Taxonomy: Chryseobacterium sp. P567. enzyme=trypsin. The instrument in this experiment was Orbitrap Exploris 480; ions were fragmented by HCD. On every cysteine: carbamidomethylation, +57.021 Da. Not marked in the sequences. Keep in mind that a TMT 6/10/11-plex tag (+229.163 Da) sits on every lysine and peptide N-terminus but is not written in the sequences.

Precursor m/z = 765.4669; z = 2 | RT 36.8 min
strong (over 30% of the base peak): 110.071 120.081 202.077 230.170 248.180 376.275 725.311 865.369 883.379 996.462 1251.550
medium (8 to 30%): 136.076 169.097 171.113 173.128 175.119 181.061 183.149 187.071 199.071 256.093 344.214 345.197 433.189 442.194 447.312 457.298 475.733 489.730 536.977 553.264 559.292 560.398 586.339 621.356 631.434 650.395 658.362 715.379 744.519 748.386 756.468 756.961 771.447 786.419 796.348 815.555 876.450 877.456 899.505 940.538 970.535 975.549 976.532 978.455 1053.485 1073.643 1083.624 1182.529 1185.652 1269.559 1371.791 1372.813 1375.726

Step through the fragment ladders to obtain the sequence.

A neutral mass of 1528.919 Da follows from the precursor at m/z 765.4669 with charge 2+.

Stepping through the y ions from the C-terminus, beginning from water plus a proton (19.018):
y1 376.275: +357.257 = K(+229.16)
y2 447.312: +71.037 = A
y3 560.398: +113.086 = L/I
y4 631.434: +71.036 = A
y5 744.519: +113.085 = L/I
y6 815.555: +71.036 = A
y8 1073.643: +258.088 = a gap consistent with E + E
From: last y ion; to: whole peptide (MH+); difference: 456.28 = a gap that fits A + R, or L/I + N, or Q + V, after taking off the terminal +229.16 (order open)

From the N-terminus, the b series, with one proton (1.007) as its origin:
b1 344.214: +343.207 = N with the terminal +229.16
b2 457.298: +113.084 = L/I
b3 586.339: +129.041 = E
b4 715.379: +129.040 = E
b5 786.419: +71.040 = A
b6 899.505: +113.086 = L/I
b7 970.535: +71.030 = A
b8 1083.624: +113.089 = L/I
Step from the final b ion to the whole peptide (MH+ - H2O): 428.29 = a gap that fits A + K(+229.16) (order open)

Match: NIEEAIAIAK, calculated mass 1528.923 Da. Note that the steps do not separate L from I.

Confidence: confident
Ions assigned: 230.170: whole tag; 344.214: b1; 376.275: y1; 447.312: y2; 457.298: b2; 560.398: y3; 586.339: b3; 631.434: y4; 715.379: b4; 744.519: y5; 756.468: p-H2O++; 756.961: p-NH3++; 786.419: b5; 815.555: y6; 899.505: b6; 970.535: b7; 1073.643: y8; 1083.624: b8